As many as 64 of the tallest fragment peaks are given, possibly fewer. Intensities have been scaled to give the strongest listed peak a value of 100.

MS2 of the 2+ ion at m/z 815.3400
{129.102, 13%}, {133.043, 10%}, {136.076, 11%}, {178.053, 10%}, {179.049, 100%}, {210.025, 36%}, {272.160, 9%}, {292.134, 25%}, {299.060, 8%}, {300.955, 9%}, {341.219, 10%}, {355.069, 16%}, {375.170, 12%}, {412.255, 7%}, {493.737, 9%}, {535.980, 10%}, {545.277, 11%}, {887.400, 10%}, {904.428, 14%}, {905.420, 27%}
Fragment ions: 179.049: y1, 292.134: y2, 375.170: y3-H2O, 545.277: b5, 133.043: imm(C(cam)), 272.160: b3
Peptide: VATC[Carbamidomethyl]ITGDC[Carbamidomethyl]VC[Carbamidomethyl]TLC[Carbamidomethyl]
P(correct): 90%
Next best: nothing close
Modified residues: carbamidomethylation on C4, carbamidomethylation on C9, carbamidomethylation on C11 and carbamidomethylation on C14
Calculated monoisotopic mass: 1628.6667 Da
Intensity explained: 47%
Backbone bonds with an ion: 4 of 13
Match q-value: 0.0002
Precursor neutral mass: 1628.665 Da
Residues whose order the peaks leave open: V1-T3, C4-I5, T6-T12

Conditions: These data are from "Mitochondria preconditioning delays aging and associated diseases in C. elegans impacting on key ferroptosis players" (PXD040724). Organism of origin: Caenorhabditis elegans. Sample conditions: material: whole worms; extract: tryptic digest of worm lysate. The digesting enzyme was trypsin. Acquisition was done on Q Exactive.